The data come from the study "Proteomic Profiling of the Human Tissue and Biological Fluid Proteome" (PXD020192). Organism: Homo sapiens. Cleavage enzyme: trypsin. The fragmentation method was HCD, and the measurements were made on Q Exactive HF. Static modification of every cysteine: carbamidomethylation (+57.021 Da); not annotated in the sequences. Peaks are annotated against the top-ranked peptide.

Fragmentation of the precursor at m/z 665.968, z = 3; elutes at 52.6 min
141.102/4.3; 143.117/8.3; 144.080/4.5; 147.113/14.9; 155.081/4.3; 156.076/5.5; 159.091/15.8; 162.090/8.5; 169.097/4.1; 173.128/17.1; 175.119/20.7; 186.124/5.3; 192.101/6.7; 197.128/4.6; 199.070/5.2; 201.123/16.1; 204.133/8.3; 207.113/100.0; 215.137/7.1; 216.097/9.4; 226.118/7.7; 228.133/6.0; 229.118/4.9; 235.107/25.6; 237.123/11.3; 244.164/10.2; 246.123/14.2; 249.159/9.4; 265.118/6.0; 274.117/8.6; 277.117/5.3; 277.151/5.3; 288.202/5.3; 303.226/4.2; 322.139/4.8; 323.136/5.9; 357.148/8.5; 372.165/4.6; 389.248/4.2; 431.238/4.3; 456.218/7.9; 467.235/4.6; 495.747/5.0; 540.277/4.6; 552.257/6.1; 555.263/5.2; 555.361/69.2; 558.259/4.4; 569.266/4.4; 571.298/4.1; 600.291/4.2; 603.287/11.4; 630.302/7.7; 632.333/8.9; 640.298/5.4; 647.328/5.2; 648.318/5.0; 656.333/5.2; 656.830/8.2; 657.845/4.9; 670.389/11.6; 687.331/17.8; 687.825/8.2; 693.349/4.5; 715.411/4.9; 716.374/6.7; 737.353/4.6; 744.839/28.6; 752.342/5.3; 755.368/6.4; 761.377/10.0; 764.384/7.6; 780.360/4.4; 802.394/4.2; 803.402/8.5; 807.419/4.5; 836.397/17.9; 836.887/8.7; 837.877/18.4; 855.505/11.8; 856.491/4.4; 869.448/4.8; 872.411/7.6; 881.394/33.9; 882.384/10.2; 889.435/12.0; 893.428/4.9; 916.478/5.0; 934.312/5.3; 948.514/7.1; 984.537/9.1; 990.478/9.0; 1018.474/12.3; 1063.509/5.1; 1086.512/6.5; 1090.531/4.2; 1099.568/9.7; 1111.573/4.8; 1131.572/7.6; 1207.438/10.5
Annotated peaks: 175.12 -> y1 +R; 288.20 -> y2 +I; 555.36 -> y5 +PAV; 670.39 -> y6 +D; 855.51 -> y8 +GK; 984.54 -> y9 +E; 1099.57 -> y10 +D; 630.30 -> y11^2 +C; 687.33 -> y12^2 +N; 744.84 -> y13^2 +D; 837.88 -> y14^2 +W; 881.39 -> y15^2 +S; 235.11 -> b2 +SF; 322.14 -> b3 +S; 207.11 -> a2; 159.09 -> W immonium
First choice: SFSWDNCDEGKDPAVIR
Assignment confidence: confident, 99%
Next best: none
Modified residues: only the fixed ones
Chemical formula: C85H126N24O30S
Explained intensity: 40%
Backbone bonds with an ion: 12 of 16
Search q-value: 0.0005
Protein: Ganglioside GM2 activator (GM2A, P17900)
Residues whose order the peaks leave open: S1-F2, G10-K11, P13-V15